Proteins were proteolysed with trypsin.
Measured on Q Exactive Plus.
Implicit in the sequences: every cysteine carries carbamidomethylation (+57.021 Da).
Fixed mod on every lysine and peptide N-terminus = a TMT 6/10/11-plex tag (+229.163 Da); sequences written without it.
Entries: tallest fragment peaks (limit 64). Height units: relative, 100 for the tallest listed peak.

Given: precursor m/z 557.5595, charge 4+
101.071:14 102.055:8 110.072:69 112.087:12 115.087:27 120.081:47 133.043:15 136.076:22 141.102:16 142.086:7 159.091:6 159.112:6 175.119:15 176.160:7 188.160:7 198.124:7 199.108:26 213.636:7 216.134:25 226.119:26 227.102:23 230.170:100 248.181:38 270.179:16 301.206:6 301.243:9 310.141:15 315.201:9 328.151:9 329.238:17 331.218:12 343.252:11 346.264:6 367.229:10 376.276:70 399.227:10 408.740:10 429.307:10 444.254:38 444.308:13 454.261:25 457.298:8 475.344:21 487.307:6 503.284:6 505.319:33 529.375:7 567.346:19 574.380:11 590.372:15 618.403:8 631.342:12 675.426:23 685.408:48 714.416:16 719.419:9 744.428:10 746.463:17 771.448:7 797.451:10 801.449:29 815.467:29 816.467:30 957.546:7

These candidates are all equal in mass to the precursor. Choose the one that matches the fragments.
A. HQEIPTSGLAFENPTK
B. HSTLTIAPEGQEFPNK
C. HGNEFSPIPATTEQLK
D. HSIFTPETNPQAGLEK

D (HSIFTPETNPQAGLEK). Per candidate, the matched b and y ions number 3 for A, 3 for B, 3 for C and 10 for D.

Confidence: confident
Assignments: whole tag 230.170, y1+ 376.276, imm H 110.072, imm F 120.081, y2+ 505.319, b5+ isotope 816.467, b5+ 815.467, b2+ 454.261, y4+ 675.426, b3+ 567.346, y5+ 746.463, b4+ 714.416, int TPE-H2O 310.141, imm Q 101.071, b5-H2O+ 797.451, b1+ 367.229, b5-H2O++ 399.227, int TPE 328.151, imm E 102.055, y3+ 618.403, y2-H2O+ 487.307